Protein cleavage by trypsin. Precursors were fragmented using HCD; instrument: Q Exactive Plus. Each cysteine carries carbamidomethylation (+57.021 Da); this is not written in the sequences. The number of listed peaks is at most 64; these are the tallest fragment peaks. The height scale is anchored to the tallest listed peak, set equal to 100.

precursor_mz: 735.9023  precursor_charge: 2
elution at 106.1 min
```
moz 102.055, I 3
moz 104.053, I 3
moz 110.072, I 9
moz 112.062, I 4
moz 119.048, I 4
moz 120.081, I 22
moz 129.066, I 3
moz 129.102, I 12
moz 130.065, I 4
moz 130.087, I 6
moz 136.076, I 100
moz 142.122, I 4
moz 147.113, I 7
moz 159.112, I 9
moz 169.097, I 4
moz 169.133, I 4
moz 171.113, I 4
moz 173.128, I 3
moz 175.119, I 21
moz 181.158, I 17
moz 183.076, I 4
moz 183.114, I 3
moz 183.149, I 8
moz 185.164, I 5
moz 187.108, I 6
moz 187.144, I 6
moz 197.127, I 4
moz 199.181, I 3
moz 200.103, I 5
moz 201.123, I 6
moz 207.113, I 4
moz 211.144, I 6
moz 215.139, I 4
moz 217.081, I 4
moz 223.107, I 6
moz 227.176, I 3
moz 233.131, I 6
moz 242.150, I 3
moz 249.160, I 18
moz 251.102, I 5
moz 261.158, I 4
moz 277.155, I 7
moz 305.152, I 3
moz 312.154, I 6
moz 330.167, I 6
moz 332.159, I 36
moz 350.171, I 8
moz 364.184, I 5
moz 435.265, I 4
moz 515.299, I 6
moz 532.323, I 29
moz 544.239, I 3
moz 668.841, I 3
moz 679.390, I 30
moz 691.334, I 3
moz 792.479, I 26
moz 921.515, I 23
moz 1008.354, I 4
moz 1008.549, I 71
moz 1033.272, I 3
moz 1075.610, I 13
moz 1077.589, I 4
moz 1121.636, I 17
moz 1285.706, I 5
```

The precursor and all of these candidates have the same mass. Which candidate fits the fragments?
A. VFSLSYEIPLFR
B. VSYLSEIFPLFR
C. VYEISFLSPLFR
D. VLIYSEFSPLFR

B: VSYLSEIFPLFR. The b and y ion matches total 3 for A, 10 for B, 3 for C and 3 for D.

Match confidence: near certain
Annotation: 102.06 (immonium E), 120.08 (immonium F), 136.08 (immonium Y), 159.11 (a2), 169.10 (b2-H2O), 173.13 (LS-CO internal), 175.12 (y1), 183.11 (LS-H2O internal), 183.15 (PL-CO internal), 187.11 (b2), 201.12 (LS internal), 211.14 (PL internal), 217.08 (SE internal), 223.11 (SY-CO internal), 249.16 (YL-CO internal), 251.10 (SY internal), 261.16 (IF internal), 277.16 (YL internal), 312.15 (LSE-H2O internal), 330.17 (LSE internal), 332.16 (b3-H2O), 350.17 (b3), 364.18 (SYL internal), 435.27 (y3), 515.30 (y4-NH3), 532.32 (y4), 679.39 (y5), 792.48 (y6), 921.52 (y7), 1008.55 (y8), 1121.64 (y9)